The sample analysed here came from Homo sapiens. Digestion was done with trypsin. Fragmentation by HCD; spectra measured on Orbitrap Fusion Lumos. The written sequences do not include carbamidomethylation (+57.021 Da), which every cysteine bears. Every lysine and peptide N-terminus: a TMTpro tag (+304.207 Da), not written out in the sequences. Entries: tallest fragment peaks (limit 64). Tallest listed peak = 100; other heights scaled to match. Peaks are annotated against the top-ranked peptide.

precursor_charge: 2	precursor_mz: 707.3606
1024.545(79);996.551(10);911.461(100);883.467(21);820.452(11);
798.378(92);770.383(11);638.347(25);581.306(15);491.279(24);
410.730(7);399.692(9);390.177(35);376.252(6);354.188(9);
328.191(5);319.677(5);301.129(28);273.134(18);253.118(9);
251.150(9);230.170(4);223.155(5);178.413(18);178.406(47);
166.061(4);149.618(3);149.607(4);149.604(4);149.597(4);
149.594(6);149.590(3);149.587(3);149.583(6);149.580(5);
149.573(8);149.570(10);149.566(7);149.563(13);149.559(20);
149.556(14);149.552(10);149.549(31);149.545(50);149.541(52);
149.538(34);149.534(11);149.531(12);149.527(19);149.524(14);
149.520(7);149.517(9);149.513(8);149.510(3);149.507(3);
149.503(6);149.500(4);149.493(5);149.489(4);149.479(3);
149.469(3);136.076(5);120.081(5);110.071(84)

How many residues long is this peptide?
A total of 9 residues.

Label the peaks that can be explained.
* 253.118 = y2
* 390.177 = y3
* 376.252 = b1
* 491.279 = b2
* 638.347 = b3
* 798.378 = b4
* 911.461 = b5
* 1024.545 = b6
* 581.306 = b7^2+
* 770.383 = a4
* 883.467 = a5
* 996.551 = a6
* 223.155 = int. IH-28
* 251.150 = int. IH
* 273.134 = int. HY-28
* 301.129 = int. HY
* 110.071 = immonium H
* 120.081 = immonium F
* 136.076 = immonium Y

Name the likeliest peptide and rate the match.
1) ADFCIIHYA - 99%

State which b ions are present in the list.
b1, b2, b3, b4, b5, b6 and b7.

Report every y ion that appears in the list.
y2 and y3.

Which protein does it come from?
Myosin-10 (MYH10, P35580), residues 573 to 581 (not unique: other genes encoding it, 1).